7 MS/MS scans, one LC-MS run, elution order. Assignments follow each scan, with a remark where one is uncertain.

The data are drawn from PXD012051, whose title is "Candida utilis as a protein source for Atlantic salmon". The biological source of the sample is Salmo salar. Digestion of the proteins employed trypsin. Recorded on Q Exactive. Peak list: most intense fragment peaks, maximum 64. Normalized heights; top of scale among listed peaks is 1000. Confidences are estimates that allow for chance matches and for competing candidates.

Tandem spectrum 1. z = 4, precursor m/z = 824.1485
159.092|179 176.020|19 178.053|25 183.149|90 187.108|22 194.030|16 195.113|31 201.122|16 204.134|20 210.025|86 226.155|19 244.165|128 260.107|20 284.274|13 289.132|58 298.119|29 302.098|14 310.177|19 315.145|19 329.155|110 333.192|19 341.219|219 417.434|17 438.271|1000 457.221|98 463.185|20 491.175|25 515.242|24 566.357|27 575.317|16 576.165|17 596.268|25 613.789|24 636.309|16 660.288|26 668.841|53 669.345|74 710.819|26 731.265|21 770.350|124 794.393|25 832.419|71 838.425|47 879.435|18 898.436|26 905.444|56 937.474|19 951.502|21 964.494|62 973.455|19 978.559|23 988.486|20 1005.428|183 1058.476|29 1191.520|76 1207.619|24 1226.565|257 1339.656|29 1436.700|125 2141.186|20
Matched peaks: 244.165 -> y2 +PK; 341.219 -> y3 +P; 438.271 -> y4 +P; 1207.619 -> y11; 832.419 -> y15^2; 937.474 -> y17^2 +PL; 1005.428 -> b9; 1191.520 -> b10 +W; 596.268 -> b10^2; 660.288 -> b11^2 +Q; 710.819 -> b12^2 +T; 226.155 -> y2-H2O; 964.494 -> y9-H2O; 195.113 -> internal-PP; 201.122 -> internal-TV; 289.132 -> internal-C[Carbamidomethyl]K; 302.098 -> internal-DGE; 315.145 -> internal-WQ; 457.221 -> internal-PAC[Carbamidomethyl]K; 159.092 -> immonium W
Possible sequences:
#1 KTVTC[Carbamidomethyl]NDGEWQTPLPAC[Carbamidomethyl]KPQGVIC[Carbamidomethyl]DPPPK | 90%
Error: -0.9 ppm
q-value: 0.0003
Organism: Salmo salar

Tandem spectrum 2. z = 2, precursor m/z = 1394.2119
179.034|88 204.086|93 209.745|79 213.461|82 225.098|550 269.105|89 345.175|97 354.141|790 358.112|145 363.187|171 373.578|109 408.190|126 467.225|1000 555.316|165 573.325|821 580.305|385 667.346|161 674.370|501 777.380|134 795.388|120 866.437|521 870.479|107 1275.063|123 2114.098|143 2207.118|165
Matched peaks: 363.187 -> y3 +TDK; 573.325 -> y5 +PL; 674.370 -> y6 +T; 225.098 -> b2 +SH; 354.141 -> b3 +E; 467.225 -> b4 +L; 580.305 -> b5 +I; 667.346 -> b6 +S; 866.437 -> b8 +QA; 345.175 -> y3-H2O; 555.316 -> y5-H2O; 777.380 -> b7-H2O
Possible sequences:
#1 SHELISQAQGYLEEGKTEITPLTDK | 55%
#2 SHELISQAQGYLEEGKTQITPLTDK at M+1 | 35%

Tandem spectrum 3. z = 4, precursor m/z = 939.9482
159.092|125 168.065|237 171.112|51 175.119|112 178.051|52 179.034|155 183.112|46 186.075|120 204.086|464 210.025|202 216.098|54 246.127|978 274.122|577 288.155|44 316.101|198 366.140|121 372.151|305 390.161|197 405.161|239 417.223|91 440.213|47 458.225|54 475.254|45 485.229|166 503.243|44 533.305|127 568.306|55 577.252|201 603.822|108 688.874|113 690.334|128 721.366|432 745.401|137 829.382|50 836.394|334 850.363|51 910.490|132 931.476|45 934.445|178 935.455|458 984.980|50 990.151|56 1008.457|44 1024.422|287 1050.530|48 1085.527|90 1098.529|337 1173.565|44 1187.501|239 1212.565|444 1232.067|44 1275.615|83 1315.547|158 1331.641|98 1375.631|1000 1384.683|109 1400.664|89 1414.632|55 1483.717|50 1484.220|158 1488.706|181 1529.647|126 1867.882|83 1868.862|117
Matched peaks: 175.119 -> y1 +R; 417.223 -> y4 +ANG; 577.252 -> y5 +C[Carbamidomethyl]; 850.363 -> y7 +C[Carbamidomethyl]L; 1024.422 -> y9 +SS; 1187.501 -> y10 +Y; 1315.547 -> y11 +Q; 1414.632 -> y12 +V; 1529.647 -> y13 +D; 829.382 -> y14^2 +K; 1867.882 -> y16 +PL; 934.445 -> y16^2; 984.980 -> y17^2 +T; 1173.565 -> y20^2 +YTL; 1483.717 -> y26^2; 274.122 -> b2 +C[Carbamidomethyl]I; 405.161 -> b3 +M; 690.334 -> b6 +VSV; 1050.530 -> b19^2; 246.127 -> a2; 935.455 -> precursor-H2O^4; 288.155 -> internal-SVT; 1484.220 -> y26^2 13C
Possible sequences:
#1 C[Carbamidomethyl]IMVSVTPAHSLDYTLTPLKDVQYSSC[Carbamidomethyl]LC[Carbamidomethyl]ANGR | 99%
Error: -3.8 ppm
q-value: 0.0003
Organism: Salmo salar
Probable second peptide in the scan: SSNTIYNYVDGMSSALR (2+), giving 390.161 -> b4; 533.305 -> y5; 721.366 -> y7; 836.394 -> y8; 1098.529 -> y10; 1212.565 -> y11; 1375.631 -> y12

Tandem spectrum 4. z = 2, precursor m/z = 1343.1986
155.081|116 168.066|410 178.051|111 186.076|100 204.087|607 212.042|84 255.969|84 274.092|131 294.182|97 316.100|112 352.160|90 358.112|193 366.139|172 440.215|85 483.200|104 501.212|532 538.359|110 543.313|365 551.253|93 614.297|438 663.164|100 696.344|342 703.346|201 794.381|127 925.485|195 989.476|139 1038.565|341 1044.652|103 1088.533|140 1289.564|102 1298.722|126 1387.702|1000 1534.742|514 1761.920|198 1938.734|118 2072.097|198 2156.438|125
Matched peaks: 543.313 -> y5; 703.346 -> y6 +C[Carbamidomethyl]; 989.476 -> y9 +SAQ; 1088.533 -> y10 +V; 1387.702 -> y13 +PTT; 1534.742 -> y14 +F; 2072.097 -> y19; 614.297 -> b6; 925.485 -> b9 +PTI; 1038.565 -> b10 +L; 1298.722 -> b12 +LF; 794.381 -> b8-H2O; 155.081 -> internal-PG; 501.212 -> internal-PGMSQ; 538.359 -> internal-PTILL
Possible sequences:
#1 IPGMSQPTILLFPTTVSAQC[Carbamidomethyl]PAEVK | 90%
Error: -3.4 ppm
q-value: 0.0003
Organism: Salmo salar

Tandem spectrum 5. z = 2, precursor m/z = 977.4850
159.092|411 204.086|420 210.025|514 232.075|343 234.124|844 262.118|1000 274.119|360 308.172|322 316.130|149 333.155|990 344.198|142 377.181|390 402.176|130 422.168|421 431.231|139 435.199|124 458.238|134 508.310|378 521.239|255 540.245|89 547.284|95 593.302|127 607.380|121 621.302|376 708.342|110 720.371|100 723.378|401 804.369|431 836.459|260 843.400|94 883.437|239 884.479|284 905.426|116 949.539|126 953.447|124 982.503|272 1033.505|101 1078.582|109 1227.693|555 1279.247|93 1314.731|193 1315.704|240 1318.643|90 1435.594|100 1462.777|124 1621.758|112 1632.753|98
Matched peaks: 508.310 -> y4; 607.380 -> y5 +V; 884.479 -> y7 +NY; 1227.693 -> y10 +PFV; 262.118 -> b2 +NF; 333.155 -> b3 +A; 316.130 -> b3-NH3; 234.124 -> a2; 344.198 -> internal-PFV; 377.181 -> internal-VNY; 431.231 -> internal-SPFV; 458.238 -> internal-PFVN; 540.245 -> internal-NYVY; 621.302 -> internal-PFVNY; 720.371 -> internal-PFVNYV
Possible sequences:
#1 NFAC[Carbamidomethyl]FSPFVNYVYVVK | 90%
Error: +3.0 ppm
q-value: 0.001
Organism: Salmo salar

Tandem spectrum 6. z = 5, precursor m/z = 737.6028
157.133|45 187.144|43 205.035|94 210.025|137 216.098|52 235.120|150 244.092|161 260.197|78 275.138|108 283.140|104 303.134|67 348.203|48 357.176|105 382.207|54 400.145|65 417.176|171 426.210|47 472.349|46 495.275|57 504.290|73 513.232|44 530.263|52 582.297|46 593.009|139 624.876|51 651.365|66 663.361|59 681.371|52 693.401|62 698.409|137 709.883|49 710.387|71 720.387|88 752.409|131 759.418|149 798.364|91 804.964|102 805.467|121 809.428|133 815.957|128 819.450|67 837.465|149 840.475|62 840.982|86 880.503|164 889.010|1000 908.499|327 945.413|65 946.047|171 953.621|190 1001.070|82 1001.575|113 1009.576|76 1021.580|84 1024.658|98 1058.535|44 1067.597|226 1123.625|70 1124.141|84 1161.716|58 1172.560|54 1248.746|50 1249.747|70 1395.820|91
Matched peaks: 260.197 -> y2 +LK; 472.349 -> y4 +LV; 953.621 -> y8; 1024.658 -> y9 +A; 1161.716 -> y10 +H; 1248.746 -> y11 +S; 624.876 -> y11^2; 1395.820 -> y12 +F; 698.409 -> y12^2; 804.964 -> y14^2 +NV; 840.475 -> y15^2 +A; 889.010 -> y16^2 +P; 593.009 -> y16^3; 1009.576 -> y18^2 +QL; 1123.625 -> y20^2 +LD; 504.290 -> b5; 651.365 -> b6 +F; 837.465 -> b8 +SV; 908.499 -> b9 +A; 1021.580 -> b10 +L; 880.503 -> y16-NH3^2; 1001.070 -> y18-NH3^2; 720.387 -> b7-H2O; 819.450 -> b8-H2O; 216.098 -> internal-NT; 235.120 -> internal-PH; 244.092 -> internal-DQ; 283.140 -> internal-PAN; 348.203 -> internal-PHL; 357.176 -> internal-LDQ; 382.207 -> internal-PANV; 495.275 -> internal-PHLF; 681.371 -> internal-PHLFSV; 805.467 -> y14^2 13C; 840.982 -> y15^2 13C; 1001.575 -> y18-NH3^2 13C; 1249.747 -> y11 13C
Possible sequences:
#1 GVPHLFSVALSDNTLDQLPANVFSHAPLRDLVLK | 99%
Error: -1.6 ppm
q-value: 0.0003
Organism: Salmo salar

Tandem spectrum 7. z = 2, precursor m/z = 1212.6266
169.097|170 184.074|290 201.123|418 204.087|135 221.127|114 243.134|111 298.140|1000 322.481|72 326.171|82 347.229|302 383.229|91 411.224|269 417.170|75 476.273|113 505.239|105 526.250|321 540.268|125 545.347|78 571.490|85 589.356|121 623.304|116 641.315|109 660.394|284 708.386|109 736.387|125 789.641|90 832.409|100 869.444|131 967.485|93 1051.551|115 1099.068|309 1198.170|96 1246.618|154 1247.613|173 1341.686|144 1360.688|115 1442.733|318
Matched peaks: 347.229 -> y3 +TVK; 476.273 -> y4 +E; 589.356 -> y5 +I; 660.394 -> y6 +A; 326.171 -> b3 +DIP; 526.250 -> b5 +AE; 201.123 -> a2; 298.140 -> internal-PAE; 411.224 -> internal-IPAE; 540.268 -> internal-PAEIE; 641.315 -> internal-PAEIET
Possible sequences:
#1 DIPAEIETLTKYFQDAIETVK | 90%
Error: -3.5 ppm
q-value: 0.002
Organism: Salmo salar